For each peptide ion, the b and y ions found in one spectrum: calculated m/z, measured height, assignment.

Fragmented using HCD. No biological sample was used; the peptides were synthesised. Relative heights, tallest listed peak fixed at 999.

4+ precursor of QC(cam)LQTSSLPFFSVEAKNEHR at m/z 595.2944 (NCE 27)
175.119 ... 17 (y(1)+)
289.096 ... 13 (b(2)+)
312.178 ... 30 (y(2)+)
377.701 ... 11 (y(6)++)
402.181 ... 24 (b(3)+)
487.581 ... 388 (y(12)+++)
525.276 ... 16 (y(13)+++)
530.239 ... 34 (b(4)+)
535.273 ... 45 (y(9)++)
555.263 ... 29 (y(4)+)
608.807 ... 150 (y(10)++)
631.287 ... 28 (b(5)+)
682.341 ... 112 (y(11)++)
683.358 ... 61 (y(5)+)
730.868 ... 999 (y(12)++)
754.395 ... 36 (y(6)+)
805.351 ... 56 (b(7)+)
830.926 ... 81 (y(14)++)
874.442 ... 24 (y(15)++)
883.438 ... 39 (y(7)+)
1069.538 ... 17 (y(9)+)

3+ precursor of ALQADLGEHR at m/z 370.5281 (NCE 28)
156.593 ... 51 (y(2)++)
175.119 ... 535 (y(1)+)
185.128 ... 331 (b(2)+)
249.625 ... 81 (y(4)++)
306.167 ... 462 (y(5)++)
312.178 ... 538 (y(2)+)
313.187 ... 139 (b(3)+)
363.680 ... 167 (y(6)++)
399.199 ... 197 (y(7)++)
441.220 ... 132 (y(3)+)
463.228 ... 67 (y(8)++)
498.242 ... 999 (y(4)+)
611.326 ... 299 (y(5)+)
726.353 ... 344 (y(6)+)
797.390 ... 149 (y(7)+)

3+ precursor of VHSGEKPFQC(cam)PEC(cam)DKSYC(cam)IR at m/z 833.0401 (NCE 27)
237.135 ... 582 (b(2)+)
324.167 ... 111 (b(3)+)
510.231 ... 76 (b(5)+)
638.326 ... 194 (b(6)+)
664.292 ... 206 (y(10)++)
698.329 ... 126 (y(5)+)
744.307 ... 132 (y(11)++)
826.424 ... 95 (y(6)+)
930.397 ... 404 (y(14)++)
994.445 ... 115 (y(15)++)
1087.477 ... 201 (y(17)++)
1101.482 ... 95 (y(8)+)
1130.993 ... 999 (y(18)++)
1327.577 ... 135 (y(10)+)